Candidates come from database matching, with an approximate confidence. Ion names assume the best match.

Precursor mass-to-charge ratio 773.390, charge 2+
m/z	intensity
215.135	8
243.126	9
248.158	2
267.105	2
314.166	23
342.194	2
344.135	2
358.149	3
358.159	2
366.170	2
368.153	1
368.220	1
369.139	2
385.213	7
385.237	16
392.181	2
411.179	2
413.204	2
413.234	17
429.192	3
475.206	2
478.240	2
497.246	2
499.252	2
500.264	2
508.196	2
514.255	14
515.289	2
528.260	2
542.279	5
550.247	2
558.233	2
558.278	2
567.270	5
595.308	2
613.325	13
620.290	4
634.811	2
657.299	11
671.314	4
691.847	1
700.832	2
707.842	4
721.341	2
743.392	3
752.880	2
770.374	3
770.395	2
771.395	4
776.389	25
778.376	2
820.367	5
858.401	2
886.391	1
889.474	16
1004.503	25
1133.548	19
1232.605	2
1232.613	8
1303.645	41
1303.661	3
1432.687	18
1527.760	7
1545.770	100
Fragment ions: 248.16 y2, 385.21 y3, 514.26 y4, 613.33 y5, 776.39 y6, 889.47 y7, 1004.50 y8, 1133.55 y9, 567.27 y9^2, 1232.61 y10, 1303.66 y11, 1432.69 y12, 314.17 b3, 413.23 b4, 542.28 b5, 657.30 b6, 770.40 b7, 595.31 y5-H2O, 558.28 y9-H2O^2, 707.84 y12-H2O^2, 215.14 a2, 1545.77 parent, 267.11 internal EH, 358.16 internal EDL, 368.15 internal EHT, 392.18 internal DLY, 429.19 internal EAVE
Peptide call: IEAVEDLYVEHTK
Posterior probability: 99%
Close rivals: n/a
Molecular formula: C69H108N16O24; Bonds covered: 11 of 12; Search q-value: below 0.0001; Observed mass: 1544.765 Da

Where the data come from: The protein sample was treated with trypsin for digestion.